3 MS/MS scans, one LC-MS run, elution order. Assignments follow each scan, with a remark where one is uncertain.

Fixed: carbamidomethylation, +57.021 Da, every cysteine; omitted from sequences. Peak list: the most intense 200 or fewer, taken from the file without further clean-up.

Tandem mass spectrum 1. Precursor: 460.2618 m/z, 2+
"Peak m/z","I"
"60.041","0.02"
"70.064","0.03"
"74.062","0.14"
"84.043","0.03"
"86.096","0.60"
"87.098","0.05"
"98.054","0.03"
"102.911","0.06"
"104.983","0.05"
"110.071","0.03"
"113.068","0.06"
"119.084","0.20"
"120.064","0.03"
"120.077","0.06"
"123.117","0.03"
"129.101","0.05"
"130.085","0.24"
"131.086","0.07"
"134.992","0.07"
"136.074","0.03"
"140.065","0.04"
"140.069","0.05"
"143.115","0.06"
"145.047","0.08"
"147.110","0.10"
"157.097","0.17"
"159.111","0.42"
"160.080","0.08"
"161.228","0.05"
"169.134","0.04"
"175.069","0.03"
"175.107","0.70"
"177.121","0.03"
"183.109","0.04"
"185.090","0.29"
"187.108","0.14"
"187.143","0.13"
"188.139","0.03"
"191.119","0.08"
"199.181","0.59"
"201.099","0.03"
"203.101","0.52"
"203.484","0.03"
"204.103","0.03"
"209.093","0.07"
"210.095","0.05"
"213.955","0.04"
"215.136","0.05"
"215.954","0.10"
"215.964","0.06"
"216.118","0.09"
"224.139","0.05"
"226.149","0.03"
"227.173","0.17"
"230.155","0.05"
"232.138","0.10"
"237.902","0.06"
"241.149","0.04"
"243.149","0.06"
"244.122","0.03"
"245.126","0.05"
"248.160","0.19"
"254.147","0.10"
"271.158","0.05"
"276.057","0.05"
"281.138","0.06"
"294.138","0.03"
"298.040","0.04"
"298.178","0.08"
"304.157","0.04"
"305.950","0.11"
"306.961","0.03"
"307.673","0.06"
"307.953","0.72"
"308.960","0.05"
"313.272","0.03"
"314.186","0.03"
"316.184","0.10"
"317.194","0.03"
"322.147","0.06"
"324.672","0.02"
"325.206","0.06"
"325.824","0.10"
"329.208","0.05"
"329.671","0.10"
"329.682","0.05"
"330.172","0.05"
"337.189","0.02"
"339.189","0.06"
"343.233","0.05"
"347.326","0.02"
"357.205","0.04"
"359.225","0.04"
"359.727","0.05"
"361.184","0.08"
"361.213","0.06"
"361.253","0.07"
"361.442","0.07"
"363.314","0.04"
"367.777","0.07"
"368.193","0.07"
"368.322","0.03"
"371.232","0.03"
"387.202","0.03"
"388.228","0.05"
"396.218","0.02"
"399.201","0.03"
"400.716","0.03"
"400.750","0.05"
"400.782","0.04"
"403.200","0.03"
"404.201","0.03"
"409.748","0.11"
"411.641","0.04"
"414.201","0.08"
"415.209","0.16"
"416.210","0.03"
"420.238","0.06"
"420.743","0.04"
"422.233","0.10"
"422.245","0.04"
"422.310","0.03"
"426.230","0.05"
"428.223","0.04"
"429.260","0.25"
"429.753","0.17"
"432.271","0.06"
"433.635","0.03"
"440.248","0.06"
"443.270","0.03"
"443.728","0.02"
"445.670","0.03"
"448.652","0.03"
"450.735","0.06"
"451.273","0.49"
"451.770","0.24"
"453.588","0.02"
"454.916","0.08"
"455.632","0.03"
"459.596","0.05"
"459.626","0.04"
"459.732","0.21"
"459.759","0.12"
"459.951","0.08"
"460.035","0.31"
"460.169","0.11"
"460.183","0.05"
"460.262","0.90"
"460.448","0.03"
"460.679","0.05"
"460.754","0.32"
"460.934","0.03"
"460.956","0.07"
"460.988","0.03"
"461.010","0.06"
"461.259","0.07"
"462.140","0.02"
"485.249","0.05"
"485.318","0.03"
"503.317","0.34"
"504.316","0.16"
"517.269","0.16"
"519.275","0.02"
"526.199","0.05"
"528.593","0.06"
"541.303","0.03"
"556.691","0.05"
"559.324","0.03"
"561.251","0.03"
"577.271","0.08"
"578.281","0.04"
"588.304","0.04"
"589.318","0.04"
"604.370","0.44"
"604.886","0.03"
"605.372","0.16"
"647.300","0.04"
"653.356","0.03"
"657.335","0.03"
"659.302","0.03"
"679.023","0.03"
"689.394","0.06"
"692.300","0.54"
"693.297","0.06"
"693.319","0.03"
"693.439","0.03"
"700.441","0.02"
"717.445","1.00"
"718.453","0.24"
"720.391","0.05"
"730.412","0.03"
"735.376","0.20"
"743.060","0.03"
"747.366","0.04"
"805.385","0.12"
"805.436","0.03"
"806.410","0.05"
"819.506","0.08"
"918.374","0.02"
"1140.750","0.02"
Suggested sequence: none found
Neutral mass: 918.509 Da

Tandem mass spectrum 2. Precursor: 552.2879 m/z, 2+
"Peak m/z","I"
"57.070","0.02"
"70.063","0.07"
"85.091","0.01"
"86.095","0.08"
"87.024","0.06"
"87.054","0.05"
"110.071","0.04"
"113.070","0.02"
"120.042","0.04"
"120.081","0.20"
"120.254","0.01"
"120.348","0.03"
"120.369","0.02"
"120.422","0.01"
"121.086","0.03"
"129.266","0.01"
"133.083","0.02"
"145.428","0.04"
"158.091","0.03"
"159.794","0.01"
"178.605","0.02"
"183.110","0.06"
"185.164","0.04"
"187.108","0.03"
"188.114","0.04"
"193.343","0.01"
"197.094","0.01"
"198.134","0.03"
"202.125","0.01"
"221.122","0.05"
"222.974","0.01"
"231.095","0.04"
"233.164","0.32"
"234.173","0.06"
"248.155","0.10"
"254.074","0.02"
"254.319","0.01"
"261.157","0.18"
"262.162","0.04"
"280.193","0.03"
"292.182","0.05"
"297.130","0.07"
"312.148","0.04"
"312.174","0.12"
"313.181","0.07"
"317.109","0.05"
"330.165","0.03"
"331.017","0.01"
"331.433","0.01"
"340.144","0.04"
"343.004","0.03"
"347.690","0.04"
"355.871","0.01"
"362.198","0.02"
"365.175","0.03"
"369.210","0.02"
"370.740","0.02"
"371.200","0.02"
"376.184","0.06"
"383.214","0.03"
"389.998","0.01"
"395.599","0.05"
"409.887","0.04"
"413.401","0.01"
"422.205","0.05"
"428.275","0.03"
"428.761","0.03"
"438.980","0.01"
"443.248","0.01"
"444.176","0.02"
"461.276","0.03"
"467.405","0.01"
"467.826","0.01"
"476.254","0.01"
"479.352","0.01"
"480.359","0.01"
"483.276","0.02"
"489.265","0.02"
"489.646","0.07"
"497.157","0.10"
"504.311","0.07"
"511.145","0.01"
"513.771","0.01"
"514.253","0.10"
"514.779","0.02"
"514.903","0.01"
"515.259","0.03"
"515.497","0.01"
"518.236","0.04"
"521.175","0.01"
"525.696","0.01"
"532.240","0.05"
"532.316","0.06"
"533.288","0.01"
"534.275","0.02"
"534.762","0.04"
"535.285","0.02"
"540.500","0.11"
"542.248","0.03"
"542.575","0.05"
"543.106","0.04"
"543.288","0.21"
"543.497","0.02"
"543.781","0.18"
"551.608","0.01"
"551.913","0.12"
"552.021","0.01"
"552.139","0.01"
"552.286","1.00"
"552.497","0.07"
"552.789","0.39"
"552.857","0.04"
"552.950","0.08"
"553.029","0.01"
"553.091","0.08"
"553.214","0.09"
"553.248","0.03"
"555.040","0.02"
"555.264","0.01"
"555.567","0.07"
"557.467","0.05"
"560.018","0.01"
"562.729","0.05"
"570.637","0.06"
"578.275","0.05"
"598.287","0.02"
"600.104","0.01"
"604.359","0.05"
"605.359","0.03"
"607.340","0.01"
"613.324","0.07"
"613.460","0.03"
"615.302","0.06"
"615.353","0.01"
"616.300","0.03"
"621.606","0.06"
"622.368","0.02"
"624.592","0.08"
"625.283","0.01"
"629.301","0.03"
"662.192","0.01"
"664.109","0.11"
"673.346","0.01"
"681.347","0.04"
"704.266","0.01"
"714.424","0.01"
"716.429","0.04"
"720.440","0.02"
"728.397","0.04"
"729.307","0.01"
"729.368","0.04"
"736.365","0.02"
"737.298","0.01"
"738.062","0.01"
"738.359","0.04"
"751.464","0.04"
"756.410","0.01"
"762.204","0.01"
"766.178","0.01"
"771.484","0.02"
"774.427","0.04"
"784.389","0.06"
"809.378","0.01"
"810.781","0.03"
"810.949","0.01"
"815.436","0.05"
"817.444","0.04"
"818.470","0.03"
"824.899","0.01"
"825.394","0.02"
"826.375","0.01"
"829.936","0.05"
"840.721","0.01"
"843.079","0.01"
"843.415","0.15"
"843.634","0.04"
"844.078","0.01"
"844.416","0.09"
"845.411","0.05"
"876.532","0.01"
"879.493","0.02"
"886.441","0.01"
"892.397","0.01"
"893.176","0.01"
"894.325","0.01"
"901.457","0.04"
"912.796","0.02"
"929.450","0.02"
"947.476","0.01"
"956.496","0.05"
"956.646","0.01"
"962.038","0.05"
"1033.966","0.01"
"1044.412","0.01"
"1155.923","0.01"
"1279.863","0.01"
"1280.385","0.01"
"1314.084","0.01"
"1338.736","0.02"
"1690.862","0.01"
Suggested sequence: unassigned
Neutral mass: 1102.561 Da

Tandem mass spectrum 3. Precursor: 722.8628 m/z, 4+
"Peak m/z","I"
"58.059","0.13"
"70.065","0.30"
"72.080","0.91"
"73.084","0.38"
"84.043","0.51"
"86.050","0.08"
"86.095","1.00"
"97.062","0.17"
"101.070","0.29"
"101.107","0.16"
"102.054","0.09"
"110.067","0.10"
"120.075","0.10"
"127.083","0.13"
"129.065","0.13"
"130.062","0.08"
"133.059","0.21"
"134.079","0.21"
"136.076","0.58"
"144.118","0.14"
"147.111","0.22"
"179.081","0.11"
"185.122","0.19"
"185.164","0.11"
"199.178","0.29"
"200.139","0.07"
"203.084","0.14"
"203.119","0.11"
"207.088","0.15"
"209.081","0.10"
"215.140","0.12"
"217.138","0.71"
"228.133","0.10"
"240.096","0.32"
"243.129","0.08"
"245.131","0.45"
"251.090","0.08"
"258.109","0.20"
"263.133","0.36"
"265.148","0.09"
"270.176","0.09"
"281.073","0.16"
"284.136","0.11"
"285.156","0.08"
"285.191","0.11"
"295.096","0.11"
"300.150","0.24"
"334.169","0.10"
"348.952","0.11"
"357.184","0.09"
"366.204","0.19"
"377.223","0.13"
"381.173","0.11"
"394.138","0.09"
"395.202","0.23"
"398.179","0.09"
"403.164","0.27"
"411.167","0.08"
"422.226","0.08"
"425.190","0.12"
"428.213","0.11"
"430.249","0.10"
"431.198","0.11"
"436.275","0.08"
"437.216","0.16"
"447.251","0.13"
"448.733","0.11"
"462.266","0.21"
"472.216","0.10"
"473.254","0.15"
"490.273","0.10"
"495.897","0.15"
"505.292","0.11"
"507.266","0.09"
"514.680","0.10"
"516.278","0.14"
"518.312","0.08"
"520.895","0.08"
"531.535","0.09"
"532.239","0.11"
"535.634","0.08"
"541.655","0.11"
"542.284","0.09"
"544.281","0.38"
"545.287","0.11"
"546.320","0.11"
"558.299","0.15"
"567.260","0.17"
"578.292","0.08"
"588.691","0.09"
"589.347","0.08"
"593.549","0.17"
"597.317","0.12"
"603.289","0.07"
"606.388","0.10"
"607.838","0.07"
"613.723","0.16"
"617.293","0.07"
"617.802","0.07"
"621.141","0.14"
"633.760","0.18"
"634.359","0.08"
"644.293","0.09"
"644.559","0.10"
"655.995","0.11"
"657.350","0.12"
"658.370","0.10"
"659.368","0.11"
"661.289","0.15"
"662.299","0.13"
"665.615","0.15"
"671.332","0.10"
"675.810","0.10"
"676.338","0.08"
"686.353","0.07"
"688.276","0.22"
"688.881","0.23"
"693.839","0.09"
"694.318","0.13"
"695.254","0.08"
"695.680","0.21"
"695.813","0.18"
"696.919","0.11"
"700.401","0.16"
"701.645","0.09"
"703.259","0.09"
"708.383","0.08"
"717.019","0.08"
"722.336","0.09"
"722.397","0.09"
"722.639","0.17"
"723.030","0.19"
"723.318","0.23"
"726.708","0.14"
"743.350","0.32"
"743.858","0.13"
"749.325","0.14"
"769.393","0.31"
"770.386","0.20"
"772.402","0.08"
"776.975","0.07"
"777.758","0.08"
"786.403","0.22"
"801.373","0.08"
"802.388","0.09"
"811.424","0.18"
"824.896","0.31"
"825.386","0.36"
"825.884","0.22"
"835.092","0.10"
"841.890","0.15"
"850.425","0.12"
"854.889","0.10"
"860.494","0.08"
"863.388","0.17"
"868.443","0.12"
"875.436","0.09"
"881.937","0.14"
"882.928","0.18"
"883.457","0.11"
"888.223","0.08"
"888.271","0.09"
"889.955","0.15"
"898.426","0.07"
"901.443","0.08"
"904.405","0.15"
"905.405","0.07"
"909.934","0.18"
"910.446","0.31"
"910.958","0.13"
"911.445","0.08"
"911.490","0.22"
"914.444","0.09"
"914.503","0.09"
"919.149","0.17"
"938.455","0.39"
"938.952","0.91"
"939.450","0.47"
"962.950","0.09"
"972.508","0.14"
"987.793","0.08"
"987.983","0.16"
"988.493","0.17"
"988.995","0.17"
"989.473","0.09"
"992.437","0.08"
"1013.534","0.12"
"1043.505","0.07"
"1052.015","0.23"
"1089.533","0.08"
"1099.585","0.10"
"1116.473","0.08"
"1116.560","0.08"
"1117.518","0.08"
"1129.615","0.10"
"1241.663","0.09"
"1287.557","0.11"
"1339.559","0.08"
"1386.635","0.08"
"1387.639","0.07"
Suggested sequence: MILDAIEQVGGIYVVTADHGNAEDMVK (90%)
Calculated mass: 2887.4096 Da
Neutral mass: 2887.422 Da
Peak assignments: 86.10 Imm-L/I, 72.08 Imm-V, 217.14 a2, 136.08 Imm-Y, 84.04 Imm-E-18, 245.13 b2, 938.46 y18^2+, 544.28 b5, 743.35 y14^2+, 824.90 y15^2+, 101.07 Imm-Q, 1052.02 y20^2+, 147.11 y1, 786.40 b7, 909.93 y17^2+, 988.49 y19^2+ 13C, 989.00 y19^2+ 13C2, 863.39 y8, 987.98 y19^2+, 101.11 Imm-K, 495.90 y14^3+, 377.22 y3, 743.86 y14^2+ 13C, 657.35 b6, 1013.53 b9, 545.29 b5 13C, 1287.56 y12, 228.13 int. GGI, 914.44 b8, 644.29 y12^2+, 102.05 Imm-E, 1386.64 y13, 285.16 int. QVG, 1043.51 y20-17^2+, 1387.64 y13 13C, 603.29 y5-18

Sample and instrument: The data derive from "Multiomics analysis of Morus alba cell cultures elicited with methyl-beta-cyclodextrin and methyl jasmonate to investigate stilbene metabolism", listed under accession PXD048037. Organism: Morus alba. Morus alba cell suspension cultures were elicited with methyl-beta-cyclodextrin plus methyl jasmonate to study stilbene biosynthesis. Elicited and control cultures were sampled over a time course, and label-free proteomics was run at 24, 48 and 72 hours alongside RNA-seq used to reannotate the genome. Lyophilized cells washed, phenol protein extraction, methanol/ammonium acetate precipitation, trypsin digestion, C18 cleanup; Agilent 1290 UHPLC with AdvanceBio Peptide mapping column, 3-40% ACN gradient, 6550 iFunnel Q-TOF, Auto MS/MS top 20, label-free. Conditions of this sample: material: suspension culture cells; extract: total protein, phenol extraction, tryptic digest. The proteins had been digested by trypsin. Precursors were fragmented using CID; instrument: 6550 iFunnel Q-TOF LC/MS.